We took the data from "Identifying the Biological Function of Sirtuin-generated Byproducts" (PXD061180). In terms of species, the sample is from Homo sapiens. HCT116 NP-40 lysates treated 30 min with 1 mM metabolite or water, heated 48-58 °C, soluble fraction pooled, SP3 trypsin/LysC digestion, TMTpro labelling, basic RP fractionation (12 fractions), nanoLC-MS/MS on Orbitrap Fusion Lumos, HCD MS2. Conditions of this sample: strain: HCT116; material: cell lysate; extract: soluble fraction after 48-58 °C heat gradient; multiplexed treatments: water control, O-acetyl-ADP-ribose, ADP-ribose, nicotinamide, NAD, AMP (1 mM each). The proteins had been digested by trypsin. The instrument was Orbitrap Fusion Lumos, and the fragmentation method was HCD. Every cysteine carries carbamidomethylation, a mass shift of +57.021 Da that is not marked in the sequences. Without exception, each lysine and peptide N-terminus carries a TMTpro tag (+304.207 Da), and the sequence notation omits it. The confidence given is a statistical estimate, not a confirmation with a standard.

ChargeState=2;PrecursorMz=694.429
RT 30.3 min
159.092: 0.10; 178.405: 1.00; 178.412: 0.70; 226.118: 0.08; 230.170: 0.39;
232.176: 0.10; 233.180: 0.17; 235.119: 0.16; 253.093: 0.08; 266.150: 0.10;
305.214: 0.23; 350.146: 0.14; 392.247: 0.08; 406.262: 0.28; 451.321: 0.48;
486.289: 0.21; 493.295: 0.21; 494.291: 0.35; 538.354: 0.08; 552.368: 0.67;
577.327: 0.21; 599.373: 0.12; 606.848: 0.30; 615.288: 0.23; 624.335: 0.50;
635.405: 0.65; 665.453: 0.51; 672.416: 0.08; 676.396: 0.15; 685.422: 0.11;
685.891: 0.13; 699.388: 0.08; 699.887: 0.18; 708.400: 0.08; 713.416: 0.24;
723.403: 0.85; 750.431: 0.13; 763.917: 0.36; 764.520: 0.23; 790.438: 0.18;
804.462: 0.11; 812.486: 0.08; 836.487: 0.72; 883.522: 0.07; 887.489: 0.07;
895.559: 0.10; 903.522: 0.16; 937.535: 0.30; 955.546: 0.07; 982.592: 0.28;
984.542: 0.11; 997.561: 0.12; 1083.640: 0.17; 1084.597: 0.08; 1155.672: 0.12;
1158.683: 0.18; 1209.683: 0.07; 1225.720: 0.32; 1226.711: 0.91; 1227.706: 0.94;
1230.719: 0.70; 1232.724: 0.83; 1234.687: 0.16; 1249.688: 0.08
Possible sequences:
- TSMVLTK (90%)
- TSMVITK (5%)
PTMs: only the fixed ones
Molecular formula: C49[13C]14H112N10[15N]4O17S
Calculated mass: 1386.8402 Da
Observed mass: 1386.843 Da
Specificity: one end was not made by the enzyme
Fragment ions under the best match:
ion	m/z
y1	451.321
y2	552.368
y3	665.453
y4	764.520
y5	895.559
y6	982.592
b1	406.262
b2	493.295
b3	624.335
b4	723.403
b5	836.487
b6	937.535
p-H2O++	685.422
cleaved tag	305.214